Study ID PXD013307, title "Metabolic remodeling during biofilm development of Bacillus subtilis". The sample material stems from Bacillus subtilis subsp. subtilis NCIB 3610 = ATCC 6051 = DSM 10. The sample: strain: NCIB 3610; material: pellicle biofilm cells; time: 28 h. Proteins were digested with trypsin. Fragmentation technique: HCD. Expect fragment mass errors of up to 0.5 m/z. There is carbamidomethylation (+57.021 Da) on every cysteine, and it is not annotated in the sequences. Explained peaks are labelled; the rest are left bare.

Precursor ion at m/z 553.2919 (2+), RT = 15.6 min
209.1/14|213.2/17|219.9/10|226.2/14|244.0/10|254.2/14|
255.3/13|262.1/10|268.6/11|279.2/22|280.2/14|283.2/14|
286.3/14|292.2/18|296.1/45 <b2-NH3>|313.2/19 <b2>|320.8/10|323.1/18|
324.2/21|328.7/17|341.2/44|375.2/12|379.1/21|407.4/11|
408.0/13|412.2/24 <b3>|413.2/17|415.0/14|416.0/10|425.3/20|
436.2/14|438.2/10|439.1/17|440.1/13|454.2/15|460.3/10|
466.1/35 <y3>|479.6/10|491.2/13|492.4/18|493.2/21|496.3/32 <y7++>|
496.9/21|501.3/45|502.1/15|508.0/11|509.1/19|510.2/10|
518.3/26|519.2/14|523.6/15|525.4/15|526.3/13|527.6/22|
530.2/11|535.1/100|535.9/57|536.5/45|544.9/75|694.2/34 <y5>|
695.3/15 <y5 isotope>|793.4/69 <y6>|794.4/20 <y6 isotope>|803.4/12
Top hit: NK[Butyryl]VNNYQR
P(correct): 90%
Next best: none close
Formula: C47H76N16O15
Theoretical neutral mass: 1104.5676 Da
Matched intensity: 21%
Backbone bonds with an ion: 4 of 7
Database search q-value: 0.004
Source protein: Vegetative catalase (katA, P26901)
Protein positions: 359-366
Neutral mass: 1104.569 Da
Order not fixed by the main ion series: Y6-R8